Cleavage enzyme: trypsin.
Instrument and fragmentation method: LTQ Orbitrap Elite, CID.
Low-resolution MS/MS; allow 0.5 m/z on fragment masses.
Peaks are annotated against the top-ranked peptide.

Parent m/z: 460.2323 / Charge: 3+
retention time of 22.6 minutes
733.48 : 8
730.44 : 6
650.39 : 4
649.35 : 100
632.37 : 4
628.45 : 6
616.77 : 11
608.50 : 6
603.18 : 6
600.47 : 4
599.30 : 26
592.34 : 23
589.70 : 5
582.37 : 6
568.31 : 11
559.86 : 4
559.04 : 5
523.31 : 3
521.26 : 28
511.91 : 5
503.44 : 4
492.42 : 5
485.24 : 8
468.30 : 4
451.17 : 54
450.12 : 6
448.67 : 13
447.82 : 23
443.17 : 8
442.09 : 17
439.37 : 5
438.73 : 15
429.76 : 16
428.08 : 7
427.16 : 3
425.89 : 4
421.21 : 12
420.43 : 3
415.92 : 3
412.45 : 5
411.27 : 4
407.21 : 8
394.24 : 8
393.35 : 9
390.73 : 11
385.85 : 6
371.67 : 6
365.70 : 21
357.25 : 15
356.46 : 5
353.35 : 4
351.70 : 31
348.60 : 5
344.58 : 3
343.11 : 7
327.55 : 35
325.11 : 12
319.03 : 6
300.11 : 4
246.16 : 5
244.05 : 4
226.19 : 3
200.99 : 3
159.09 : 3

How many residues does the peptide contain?
12 residues in total.

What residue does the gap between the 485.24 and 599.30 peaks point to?
The separation is 114.06, consistent with asparagine (N) at residue mass 114.04.

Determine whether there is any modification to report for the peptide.
Yes (oxidation on M10).

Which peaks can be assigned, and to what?
244.05  b2+
246.16  y2+
325.11  y6++
357.25  b3+
365.70  b6++
390.73  y7++
393.35  y3+
429.76  b8++
447.82  y8++
468.30  b4-NH3+
485.24  b4+
521.26  y4+
568.31  y10++
592.34  y5+
599.30  b5+
600.47  b5+ iso1
616.77  b11++
649.35  y6+
650.39  y6+ iso1
730.44  b6+

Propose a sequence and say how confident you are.
1. DKLQNMGAQM[Oxidation]VK 0.99

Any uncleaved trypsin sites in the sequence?
Uncut after K2; total 1.

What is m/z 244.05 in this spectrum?
It is b2+ at m/z 244.05: the first 2 residues (DK), charge 1+.